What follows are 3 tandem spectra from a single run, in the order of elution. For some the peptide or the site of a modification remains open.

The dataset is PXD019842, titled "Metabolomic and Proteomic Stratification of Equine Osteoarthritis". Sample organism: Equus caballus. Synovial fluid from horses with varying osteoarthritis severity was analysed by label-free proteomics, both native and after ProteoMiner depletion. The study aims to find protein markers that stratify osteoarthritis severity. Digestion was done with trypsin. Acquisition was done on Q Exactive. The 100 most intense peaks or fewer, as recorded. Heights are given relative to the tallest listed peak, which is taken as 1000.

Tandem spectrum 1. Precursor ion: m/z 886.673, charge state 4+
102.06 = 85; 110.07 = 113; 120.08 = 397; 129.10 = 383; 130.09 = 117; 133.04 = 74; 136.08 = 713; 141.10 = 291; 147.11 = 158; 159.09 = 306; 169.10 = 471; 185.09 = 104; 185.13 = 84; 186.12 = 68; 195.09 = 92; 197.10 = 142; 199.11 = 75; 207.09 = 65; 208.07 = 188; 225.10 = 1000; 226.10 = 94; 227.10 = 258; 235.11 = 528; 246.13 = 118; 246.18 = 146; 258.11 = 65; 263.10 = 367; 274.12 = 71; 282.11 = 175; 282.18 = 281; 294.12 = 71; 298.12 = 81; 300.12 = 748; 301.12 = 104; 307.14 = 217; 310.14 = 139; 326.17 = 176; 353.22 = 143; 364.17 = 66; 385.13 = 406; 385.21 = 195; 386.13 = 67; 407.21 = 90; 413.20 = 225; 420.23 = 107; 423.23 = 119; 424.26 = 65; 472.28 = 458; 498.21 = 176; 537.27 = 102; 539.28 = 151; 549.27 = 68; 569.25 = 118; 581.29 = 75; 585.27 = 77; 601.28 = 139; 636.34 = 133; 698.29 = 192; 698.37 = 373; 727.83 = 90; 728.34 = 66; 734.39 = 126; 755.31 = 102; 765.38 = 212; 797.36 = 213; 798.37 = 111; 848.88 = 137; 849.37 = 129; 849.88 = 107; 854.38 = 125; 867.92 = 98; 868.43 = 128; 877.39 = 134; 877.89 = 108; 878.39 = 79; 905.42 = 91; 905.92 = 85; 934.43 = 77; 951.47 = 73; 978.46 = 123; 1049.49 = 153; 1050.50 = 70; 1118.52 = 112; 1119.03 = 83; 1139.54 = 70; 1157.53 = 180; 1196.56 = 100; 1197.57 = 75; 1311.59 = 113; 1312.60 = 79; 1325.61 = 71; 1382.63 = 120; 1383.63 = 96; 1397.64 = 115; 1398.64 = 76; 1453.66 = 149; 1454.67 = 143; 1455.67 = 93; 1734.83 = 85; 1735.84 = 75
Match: unidentified

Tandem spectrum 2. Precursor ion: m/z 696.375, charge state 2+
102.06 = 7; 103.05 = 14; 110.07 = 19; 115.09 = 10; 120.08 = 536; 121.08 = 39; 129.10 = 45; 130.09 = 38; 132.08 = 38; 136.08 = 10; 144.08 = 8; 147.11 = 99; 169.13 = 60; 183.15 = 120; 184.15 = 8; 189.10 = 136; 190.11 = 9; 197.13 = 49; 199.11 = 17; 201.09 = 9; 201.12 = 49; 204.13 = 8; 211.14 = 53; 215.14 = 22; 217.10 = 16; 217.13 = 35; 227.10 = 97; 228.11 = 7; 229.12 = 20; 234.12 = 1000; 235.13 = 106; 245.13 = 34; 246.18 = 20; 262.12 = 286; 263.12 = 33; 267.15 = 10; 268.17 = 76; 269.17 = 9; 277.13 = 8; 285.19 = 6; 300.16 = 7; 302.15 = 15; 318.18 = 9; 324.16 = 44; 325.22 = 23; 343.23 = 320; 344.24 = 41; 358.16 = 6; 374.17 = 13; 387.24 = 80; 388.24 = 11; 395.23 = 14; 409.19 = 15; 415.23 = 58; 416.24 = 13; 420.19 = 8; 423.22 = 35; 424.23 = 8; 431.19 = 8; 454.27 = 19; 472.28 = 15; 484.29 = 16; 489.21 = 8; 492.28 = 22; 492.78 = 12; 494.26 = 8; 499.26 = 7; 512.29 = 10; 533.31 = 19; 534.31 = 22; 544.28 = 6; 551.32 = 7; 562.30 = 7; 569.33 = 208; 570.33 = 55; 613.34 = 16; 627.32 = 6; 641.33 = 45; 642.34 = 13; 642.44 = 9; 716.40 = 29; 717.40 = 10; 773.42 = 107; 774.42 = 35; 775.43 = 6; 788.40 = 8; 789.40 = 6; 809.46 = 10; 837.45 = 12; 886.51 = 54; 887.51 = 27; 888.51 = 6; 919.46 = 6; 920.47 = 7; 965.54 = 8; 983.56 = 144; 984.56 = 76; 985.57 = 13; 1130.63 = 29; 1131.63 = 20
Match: [+57.0215]-GFFPLGFPEPVK
Confidence: 70%
Fragment annotation:
a2 234.12
imm(F) 120.08
y3 343.23
b2 262.12
y5 569.33
y9 983.56
int PL-28 183.15
y7 773.42
a2 13C 235.13
y1 147.11
int PE 227.10
y9 13C 984.56
int PLG 268.17
int PV-28 169.13
int FPLG 415.23
y5 13C 570.33
y8 886.51
int PL 211.14
int PV 197.13
int PLGFPE 641.33
y1-18 129.10
int PEP 324.16
y3 13C 344.24
imm(F) 13C 121.08
y1-17 130.09
int FP-28 217.13
y7 13C 774.42
int PEPV 423.22
int FP 245.13
b2 13C 263.12
y10 1130.63
y6 716.40
y8 13C 887.51
y3-18 325.22
y9^2+ 492.28
y2 246.18
y10 13C 1131.63
y4-18 454.27
int PE-28 199.11
b3 409.19
int GFP 302.15
y4 472.28
int PLGFPE 13C 642.34
y9 13C2 985.57
int FPLG 13C 416.24
int FPE 374.17
y9^2+ 13C 492.78
y6 13C 717.40
int PLGFP 512.29
int LGF 318.18
int PLG 13C 269.17
y9-18 965.54
int GFPE 431.19
int PL-28 13C 184.15
int PEPV 13C 424.23
y5-18 551.32
imm(E) 102.06
int PE 13C 228.11
b8 920.47
y8 13C2 888.51
y7 13C2 775.43

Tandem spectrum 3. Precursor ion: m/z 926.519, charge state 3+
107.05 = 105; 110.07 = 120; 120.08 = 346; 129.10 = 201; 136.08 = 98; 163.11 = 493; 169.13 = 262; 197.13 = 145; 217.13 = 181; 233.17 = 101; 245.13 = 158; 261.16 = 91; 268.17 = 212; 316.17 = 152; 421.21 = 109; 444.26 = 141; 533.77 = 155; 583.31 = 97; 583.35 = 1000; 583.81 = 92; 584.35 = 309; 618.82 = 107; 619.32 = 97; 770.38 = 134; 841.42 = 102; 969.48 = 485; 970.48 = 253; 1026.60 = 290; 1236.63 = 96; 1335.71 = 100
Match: HVSLEGFAQPVAVFLGVPFAKPPLGSL
Confidence: 90%
Fragment annotation:
y6 583.35
b9 969.48
imm(F) 120.08
y6 13C 584.35
y10 1026.60
int PV-28 169.13
b9 13C 970.48
int PVA 268.17
int PF-28 217.13
int PF 245.13
b10^2+ 533.77
int PFA 316.17
int PV 197.13
int PFAK 444.26
b7 770.38
imm(H) 110.07
b8^2+ 421.21
b12^2+ 618.82
b8 841.42
int FL-28 233.17
b13 1335.71
b11^2+ 583.31
b12^2+ 13C 619.32
b12 1236.63
b11^2+ 13C 583.81
int FL 261.16